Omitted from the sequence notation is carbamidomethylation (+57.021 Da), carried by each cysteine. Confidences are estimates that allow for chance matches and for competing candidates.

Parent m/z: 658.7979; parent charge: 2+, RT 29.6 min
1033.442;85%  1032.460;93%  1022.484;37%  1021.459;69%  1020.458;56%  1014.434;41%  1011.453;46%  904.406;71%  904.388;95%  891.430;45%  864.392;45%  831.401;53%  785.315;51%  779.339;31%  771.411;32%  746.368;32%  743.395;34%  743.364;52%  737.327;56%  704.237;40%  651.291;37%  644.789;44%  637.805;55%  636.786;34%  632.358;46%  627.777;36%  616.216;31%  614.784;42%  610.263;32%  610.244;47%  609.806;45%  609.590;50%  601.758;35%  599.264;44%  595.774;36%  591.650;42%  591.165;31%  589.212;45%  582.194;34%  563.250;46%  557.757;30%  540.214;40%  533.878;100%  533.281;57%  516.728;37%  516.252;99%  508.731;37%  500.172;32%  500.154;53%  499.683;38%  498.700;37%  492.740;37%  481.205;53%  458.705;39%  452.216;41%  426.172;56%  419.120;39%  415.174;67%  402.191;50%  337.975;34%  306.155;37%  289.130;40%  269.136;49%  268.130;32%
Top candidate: unassigned

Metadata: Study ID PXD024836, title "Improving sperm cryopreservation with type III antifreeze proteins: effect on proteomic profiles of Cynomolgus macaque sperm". Conditions of this sample: organism: Macaca fascicularis; material: sperm. Digested with trypsin. Spectra from timsTOF Pro.